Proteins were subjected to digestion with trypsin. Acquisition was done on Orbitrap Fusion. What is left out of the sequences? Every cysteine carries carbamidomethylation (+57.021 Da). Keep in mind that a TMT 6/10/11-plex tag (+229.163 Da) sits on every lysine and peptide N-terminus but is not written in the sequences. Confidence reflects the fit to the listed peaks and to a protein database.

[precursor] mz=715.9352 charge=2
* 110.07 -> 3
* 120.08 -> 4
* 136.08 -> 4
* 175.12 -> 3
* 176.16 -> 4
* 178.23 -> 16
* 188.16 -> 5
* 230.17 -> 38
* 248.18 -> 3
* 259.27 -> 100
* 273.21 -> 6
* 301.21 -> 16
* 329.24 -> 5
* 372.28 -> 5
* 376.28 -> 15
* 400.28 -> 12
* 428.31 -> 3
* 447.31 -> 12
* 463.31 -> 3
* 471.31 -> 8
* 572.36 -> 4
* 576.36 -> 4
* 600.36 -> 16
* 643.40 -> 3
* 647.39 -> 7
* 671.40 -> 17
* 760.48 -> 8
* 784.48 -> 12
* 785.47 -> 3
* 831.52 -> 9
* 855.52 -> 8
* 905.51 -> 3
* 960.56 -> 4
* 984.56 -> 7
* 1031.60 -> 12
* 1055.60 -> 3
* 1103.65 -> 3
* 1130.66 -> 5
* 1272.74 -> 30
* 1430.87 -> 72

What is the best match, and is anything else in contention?
AVAEALAEAK 99%

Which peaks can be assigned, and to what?
376.28 (y1 +K), 447.31 (y2 +A), 576.36 (y3 +E), 647.39 (y4 +A), 760.48 (y5 +L), 831.52 (y6 +A), 960.56 (y7 +E), 1031.60 (y8 +A), 1130.66 (y9 +V), 301.21 (b1 +A), 400.28 (b2 +V), 471.31 (b3 +A), 600.36 (b4 +E), 671.40 (b5 +A), 784.48 (b6 +L), 855.52 (b7 +A), 984.56 (b8 +E), 1055.60 (b9 +A), 273.21 (a1), 372.28 (a2), 572.36 (a4), 643.40 (a5), 1430.87 (precursor), 230.17 (tag ion)